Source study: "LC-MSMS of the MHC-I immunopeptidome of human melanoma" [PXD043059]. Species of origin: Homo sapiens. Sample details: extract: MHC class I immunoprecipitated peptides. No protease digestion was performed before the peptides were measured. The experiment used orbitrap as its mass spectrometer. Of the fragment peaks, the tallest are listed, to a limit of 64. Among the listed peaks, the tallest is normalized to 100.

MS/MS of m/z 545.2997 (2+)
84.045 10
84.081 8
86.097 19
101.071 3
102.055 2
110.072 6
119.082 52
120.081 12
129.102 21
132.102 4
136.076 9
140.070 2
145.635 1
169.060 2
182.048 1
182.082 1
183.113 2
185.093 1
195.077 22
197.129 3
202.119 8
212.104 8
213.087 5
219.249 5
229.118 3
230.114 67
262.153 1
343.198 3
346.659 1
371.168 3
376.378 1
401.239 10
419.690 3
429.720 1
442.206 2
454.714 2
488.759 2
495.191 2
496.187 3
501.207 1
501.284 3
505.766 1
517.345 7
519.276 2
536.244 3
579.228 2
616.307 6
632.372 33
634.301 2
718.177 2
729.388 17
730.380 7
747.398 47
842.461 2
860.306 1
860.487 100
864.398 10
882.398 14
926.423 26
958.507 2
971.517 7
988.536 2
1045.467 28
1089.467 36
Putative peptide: TQLDDRTKI, 0.99
Calculated mass: 1088.5826 Da | Error: +2.1 ppm | From protein: Cohesin subunit SA-2 (STAG2, Q8N3U4) | Organism: Homo sapiens | Measured neutral mass: 1088.585 Da | Order not shown by the fragments: R6-K8
Fragment ions:
84.045 10 imm(Q-NH3)
84.081 8 imm(K-NH3)
86.097 19 imm(L/I)
101.071 3 imm(Q)
102.055 2 none
110.072 6 none
119.082 52 none
120.081 12 none
129.102 21 none
132.102 4 y1
136.076 9 none
140.070 2 none
145.635 1 none
169.060 2 none
182.048 1 none
182.082 1 none
183.113 2 none
185.093 1 none
195.077 22 none
197.129 3 none
202.119 8 a2
212.104 8 b2-H2O
213.087 5 b2-NH3
219.249 5 none
229.118 3 internal LD
230.114 67 b2
262.153 1 none
343.198 3 b3
346.659 1 none
371.168 3 none
376.378 1 none
401.239 10 none
419.690 3 none
429.720 1 none
442.206 2 none
454.714 2 none
488.759 2 none
495.191 2 none
496.187 3 none
501.207 1 none
501.284 3 none
505.766 1 none
517.345 7 y4
519.276 2 none
536.244 3 none
579.228 2 none
616.307 6 none
632.372 33 y5
634.301 2 none
718.177 2 none
729.388 17 y6-H2O
730.380 7 y6-NH3
747.398 47 y6
842.461 2 y7-H2O
860.306 1 none
860.487 100 y7
864.398 10 none
882.398 14 none
926.423 26 none
958.507 2 b8
971.517 7 y8-NH3
988.536 2 y8
1045.467 28 none
1089.467 36 none